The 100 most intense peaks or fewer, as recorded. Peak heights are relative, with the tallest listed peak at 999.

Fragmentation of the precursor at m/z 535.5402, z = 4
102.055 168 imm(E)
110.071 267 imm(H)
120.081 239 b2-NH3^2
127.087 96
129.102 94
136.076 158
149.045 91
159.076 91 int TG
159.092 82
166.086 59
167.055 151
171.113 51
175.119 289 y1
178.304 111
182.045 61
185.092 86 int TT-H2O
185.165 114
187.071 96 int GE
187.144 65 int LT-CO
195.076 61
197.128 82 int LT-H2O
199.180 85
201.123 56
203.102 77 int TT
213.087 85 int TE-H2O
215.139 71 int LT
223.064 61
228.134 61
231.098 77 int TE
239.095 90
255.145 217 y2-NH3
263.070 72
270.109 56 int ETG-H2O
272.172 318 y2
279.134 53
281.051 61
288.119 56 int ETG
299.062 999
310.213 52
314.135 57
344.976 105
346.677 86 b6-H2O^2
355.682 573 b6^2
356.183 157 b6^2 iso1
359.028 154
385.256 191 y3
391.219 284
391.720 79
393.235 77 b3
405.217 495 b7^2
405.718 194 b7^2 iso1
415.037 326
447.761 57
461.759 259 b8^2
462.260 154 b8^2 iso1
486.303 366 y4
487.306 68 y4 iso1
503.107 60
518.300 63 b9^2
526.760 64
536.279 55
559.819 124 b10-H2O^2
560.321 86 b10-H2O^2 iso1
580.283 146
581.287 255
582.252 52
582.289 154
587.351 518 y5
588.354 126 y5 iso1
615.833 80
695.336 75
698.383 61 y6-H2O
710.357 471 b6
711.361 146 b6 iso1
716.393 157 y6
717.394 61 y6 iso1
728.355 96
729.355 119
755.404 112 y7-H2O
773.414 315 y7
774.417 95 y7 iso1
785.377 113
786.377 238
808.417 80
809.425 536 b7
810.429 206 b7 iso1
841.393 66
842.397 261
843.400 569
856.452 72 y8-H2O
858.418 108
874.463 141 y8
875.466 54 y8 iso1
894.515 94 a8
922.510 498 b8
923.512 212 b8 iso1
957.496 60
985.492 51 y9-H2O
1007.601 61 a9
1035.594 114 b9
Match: RVHTTDVLLTETGETTLPR
ID confidence: 0.99
Chemical formula: C91H155N27O32
Share of listed intensity explained: 59%
Source protein: Calponin-homology (CH) domain-containing protein (O3P69_019218, A0AAW0SWZ8)
Residues: 1083-1101
Neutral mass: 2138.132 Da

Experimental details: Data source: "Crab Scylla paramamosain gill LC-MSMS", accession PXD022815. The sample analysed here came from Scylla paramamosain. The protease here was trypsin. The instrument was Orbitrap Fusion Lumos, and the fragmentation method was HCD.